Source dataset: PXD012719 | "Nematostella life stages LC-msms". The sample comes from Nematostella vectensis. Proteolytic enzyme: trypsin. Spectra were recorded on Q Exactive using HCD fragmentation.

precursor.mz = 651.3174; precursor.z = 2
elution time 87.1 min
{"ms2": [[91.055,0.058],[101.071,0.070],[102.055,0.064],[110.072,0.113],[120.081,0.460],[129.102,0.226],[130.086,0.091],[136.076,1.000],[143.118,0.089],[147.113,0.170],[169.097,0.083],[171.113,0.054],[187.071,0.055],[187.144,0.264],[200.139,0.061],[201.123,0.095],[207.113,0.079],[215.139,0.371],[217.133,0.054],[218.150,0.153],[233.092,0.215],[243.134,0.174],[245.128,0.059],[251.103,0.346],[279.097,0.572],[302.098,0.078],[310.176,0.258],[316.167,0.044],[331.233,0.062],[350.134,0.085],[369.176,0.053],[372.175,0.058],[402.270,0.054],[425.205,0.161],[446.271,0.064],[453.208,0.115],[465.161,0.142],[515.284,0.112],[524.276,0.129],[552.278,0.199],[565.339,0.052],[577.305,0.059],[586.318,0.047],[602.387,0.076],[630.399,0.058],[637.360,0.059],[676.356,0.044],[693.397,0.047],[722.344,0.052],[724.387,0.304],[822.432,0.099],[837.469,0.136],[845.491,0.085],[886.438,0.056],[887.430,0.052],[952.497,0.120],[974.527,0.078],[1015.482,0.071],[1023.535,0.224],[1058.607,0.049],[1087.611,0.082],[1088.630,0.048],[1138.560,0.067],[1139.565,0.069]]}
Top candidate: YDADISLVDYK
Est. probability: 99%
Modifications: none
Chemical formula: C59H88N12O21
Monoisotopic mass: 1300.6187 Da
Error: +1.2 ppm
Share of listed intensity explained: 51%
Backbone bonds with an ion: 10 of 10
Species: Nematostella vectensis
Order not fixed by the main ion series: none
Interpreted peaks: 129.102 [y1-H2O] | 130.086 [y1-NH3] | 136.076 [imm. Y] | 147.113 [y1] | 187.071 [internal-DA] | 201.123 [internal-IS] | 251.103 [a2] | 279.097 [b2] | 302.098 [internal-DAD] | 310.176 [y2] | 350.134 [b3] | 425.205 [y3] | 465.161 [b4] | 524.276 [y4] | 637.360 [y5] | 724.387 [y6] | 837.469 [y7] | 952.497 [y8] | 1023.535 [y9] | 1138.560 [y10] | 1139.565 [y10 13C]